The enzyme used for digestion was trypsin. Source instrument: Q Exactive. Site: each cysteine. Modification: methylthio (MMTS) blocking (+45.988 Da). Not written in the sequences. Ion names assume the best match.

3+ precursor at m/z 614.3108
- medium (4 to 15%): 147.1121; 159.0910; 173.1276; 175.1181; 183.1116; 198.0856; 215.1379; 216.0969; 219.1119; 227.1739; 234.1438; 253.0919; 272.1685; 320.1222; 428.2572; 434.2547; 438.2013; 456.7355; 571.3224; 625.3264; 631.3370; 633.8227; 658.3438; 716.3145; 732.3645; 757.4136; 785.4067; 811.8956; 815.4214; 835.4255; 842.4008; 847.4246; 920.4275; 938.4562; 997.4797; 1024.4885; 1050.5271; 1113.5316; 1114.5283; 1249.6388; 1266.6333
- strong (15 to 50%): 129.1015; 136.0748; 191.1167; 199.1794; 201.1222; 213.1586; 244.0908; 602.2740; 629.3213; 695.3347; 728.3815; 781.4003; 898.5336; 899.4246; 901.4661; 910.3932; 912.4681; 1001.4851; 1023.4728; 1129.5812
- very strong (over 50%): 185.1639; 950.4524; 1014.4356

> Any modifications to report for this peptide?
Nope.

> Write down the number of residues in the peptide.
It has 17 residues.

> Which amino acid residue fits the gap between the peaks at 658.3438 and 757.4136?
The observed gap, 99.0698, agrees with the residue mass of valine (V), 99.0684.

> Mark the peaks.
129.1015 is y1-H2O+; 147.1121 is y1+; 191.1167 is a2+; 219.1119 is b2+; 234.1438 is y2+; 434.2547 is y4+; 571.3224 is y5+; 633.8227 is y12++; 658.3438 is y6+; 695.3347 is b13-H2O++; 757.4136 is y7+; 811.8956 is y15++; 847.4246 is y16++; 901.4661 is y9+; 997.4797 is b9+; 1129.5812 is y11+; 1266.6333 is y12+

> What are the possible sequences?
FANEIHDIGSVSHSLSK
Match confidence: 99%

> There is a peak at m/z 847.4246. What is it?
m/z 847.4246, ion y16++, the last 16 residues (ANEIHDIGSVSHSLSK), charge 2+.